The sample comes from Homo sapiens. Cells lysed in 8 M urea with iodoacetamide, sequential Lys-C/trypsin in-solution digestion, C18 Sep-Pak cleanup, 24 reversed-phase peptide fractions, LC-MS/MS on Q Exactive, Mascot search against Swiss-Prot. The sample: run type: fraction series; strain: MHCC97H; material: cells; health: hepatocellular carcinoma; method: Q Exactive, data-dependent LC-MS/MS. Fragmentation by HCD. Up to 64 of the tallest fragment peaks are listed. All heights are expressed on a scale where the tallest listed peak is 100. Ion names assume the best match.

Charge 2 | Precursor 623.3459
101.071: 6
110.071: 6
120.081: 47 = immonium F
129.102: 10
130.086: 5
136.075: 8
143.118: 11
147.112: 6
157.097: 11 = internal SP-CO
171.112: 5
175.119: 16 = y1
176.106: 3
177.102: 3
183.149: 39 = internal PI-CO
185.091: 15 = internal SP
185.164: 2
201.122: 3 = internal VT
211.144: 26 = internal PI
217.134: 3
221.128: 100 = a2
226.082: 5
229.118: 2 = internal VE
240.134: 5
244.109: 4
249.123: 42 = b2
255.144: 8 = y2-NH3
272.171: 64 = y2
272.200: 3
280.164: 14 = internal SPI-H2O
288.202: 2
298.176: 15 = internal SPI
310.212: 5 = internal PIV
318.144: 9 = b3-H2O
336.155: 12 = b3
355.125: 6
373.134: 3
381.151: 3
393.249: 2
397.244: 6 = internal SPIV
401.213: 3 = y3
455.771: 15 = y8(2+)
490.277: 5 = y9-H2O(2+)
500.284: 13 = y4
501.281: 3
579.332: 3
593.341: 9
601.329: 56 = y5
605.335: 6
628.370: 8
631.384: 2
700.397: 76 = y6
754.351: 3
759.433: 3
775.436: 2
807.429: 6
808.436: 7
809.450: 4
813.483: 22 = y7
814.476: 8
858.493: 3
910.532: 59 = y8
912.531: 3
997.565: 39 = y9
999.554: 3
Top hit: TFSPIVTVEPR [99%]
Modifications: none
Chemical formula: C57H92N14O17
Precursor error: +0.6 ppm
Matched intensity: 81%
Bond coverage: 9 of 10
Measured neutral mass: 1244.677 Da
Order not fixed by the main ion series: T1-F2